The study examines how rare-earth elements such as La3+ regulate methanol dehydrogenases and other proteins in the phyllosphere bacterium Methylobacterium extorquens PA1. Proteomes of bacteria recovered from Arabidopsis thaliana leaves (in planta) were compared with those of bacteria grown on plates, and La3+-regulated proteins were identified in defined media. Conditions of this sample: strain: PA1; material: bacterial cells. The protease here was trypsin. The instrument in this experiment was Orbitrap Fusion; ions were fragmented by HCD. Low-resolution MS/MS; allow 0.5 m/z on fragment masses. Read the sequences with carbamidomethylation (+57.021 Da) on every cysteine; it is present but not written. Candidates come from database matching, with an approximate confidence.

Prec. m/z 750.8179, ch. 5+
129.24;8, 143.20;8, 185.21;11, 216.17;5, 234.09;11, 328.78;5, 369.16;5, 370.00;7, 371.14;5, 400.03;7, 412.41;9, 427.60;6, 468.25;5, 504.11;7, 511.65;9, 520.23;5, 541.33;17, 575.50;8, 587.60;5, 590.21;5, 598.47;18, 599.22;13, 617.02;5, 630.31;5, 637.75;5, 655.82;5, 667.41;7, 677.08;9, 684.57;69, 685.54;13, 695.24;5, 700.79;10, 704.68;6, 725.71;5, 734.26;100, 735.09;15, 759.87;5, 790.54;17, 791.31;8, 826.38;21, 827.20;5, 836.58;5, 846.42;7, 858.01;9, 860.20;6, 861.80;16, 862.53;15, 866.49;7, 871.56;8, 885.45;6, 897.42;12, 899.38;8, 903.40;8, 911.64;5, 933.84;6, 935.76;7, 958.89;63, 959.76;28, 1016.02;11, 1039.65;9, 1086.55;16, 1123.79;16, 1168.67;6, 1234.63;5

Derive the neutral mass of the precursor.
First m/z − 1.00728, then × 5: 3749.053 Da.

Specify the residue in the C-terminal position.
Lysine (K).

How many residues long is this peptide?
It has 37 residues.

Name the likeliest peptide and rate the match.
- AASGTKPNALQQPLKPSPELAAIVGDNPLPRGEVVSK | 0.99

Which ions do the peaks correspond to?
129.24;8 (y1-H2O), 143.20;8 (b2), 185.21;11 (?), 216.17;5 (y2-H2O), 234.09;11 (y2), 328.78;5 (?), 369.16;5 (?), 370.00;7 (?), 371.14;5 (?), 400.03;7 (?), 412.41;9 (?), 427.60;6 (?), 468.25;5 (?), 504.11;7 (?), 511.65;9 (?), 520.23;5 (?), 541.33;17 (y10^2), 575.50;8 (?), 587.60;5 (?), 590.21;5 (?), 598.47;18 (y11^2), 599.22;13 (?), 617.02;5 (?), 630.31;5 (?), 637.75;5 (?), 655.82;5 (?), 667.41;7 (?), 677.08;9 (b20^3), 684.57;69 (y13^2), 685.54;13 (?), 695.24;5 (?), 700.79;10 (b21^3), 704.68;6 (?), 725.71;5 (?), 734.26;100 (y14^2), 735.09;15 (?), 759.87;5 (?), 790.54;17 (y15^2), 791.31;8 (?), 826.38;21 (?), 827.20;5 (?), 836.58;5 (?), 846.42;7 (?), 858.01;9 (?), 860.20;6 (?), 861.80;16 (y17^2 or y25^3), 862.53;15 (?), 866.49;7 (?), 871.56;8 (y8), 885.45;6 (?), 897.42;12 (?), 899.38;8 (?), 903.40;8 (?), 911.64;5 (b10), 933.84;6 (?), 935.76;7 (?), 958.89;63 (b19^2), 959.76;28 (?), 1016.02;11 (?), 1039.65;9 (b11), 1086.55;16 (b22^2), 1123.79;16 (?), 1168.67;6 (?), 1234.63;5 (?)

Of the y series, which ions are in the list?
y2, y8, y10, y11, y13, y14 and y15.